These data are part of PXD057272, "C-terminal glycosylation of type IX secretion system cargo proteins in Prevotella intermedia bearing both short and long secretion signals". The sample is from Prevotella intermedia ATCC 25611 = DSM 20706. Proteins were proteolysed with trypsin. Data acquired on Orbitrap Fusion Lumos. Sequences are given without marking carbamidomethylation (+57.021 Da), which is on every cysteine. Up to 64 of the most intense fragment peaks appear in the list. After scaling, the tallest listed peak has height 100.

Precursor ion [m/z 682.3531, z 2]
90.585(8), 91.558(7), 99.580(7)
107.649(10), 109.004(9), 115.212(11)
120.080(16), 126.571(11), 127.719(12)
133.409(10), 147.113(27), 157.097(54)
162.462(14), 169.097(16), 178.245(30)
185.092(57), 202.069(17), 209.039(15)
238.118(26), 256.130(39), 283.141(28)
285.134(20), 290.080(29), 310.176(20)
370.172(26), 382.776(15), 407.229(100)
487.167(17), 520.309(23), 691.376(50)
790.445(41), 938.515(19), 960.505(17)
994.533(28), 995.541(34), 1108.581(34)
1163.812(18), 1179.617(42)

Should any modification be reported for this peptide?
No, nothing to report.

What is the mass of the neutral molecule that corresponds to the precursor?
Taking the proton mass 1.00728 off the m/z and then multiplying by 2 gives 1362.692 Da.

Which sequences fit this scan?
SPANGFVGNLPYK - 99%

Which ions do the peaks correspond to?
120.080 (imm F), 147.113 (y1), 157.097 (a2), 169.097 (internal PA), 185.092 (b2), 238.118 (b3-H2O), 256.130 (b3), 283.141 (internal PAN), 310.176 (y2), 370.172 (b4), 407.229 (y3), 520.309 (y4), 691.376 (y6), 790.445 (y7), 994.533 (y9), 995.541 (y9 isotope), 1108.581 (y10), 1179.617 (y11)

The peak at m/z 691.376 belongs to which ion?
Identity of m/z 691.376: y6 - the last 6 residues (GNLPYK), charge 1+.

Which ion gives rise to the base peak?
Assignment for m/z 407.229: y3, i.e. the last 3 residues (PYK), charge 1+.

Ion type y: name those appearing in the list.
y1, y2, y3, y4, y6, y7, y9, y10 and y11.